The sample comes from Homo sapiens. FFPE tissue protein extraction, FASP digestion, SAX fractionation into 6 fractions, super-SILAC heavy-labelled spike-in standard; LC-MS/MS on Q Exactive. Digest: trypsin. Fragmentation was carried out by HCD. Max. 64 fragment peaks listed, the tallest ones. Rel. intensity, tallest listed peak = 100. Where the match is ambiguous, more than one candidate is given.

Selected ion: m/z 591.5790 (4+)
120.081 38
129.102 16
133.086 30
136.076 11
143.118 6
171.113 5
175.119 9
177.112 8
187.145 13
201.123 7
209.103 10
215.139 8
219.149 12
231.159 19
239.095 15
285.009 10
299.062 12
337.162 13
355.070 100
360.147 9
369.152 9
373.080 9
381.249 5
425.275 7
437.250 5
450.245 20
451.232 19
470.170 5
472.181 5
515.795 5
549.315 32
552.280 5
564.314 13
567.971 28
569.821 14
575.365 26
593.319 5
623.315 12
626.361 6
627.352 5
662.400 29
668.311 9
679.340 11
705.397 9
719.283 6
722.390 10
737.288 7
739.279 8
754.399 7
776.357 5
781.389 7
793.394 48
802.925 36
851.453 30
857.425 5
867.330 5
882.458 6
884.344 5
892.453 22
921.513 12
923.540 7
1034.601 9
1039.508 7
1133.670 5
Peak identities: y1 +R 175.119, y3 +YV 437.250, y4 +D 552.280, y5 +A 623.315, y6 +V 722.390, y8 +KA 921.513, y9 +I 1034.601, y10 +V 1133.670, y13^2 +C(+57.02)DV 754.399, y14^2 +P 802.925, y15^2 +P 851.453, y15^3 567.971, b2 +AH 209.103, b3 +Q 337.162, b4 +L 450.245, b5 +V 549.315, b6 +L 662.400, internal PPC(+57.02)D 470.170, internal PPC(+57.02)DVV 668.311, imm. Y 136.076
Top candidate: AHQLVLPPC(+57.02)DVVIKAVADYVR
ID confidence: 99%
Modifications: carbamidomethylation on C9
Calculated monoisotopic mass: 2362.2831 Da
Explained intensity: 33%
Protein: Constitutive coactivator of PPAR-gamma-like protein 1 (FAM120A, Q9NZB2)
Measured neutral mass: 2362.287 Da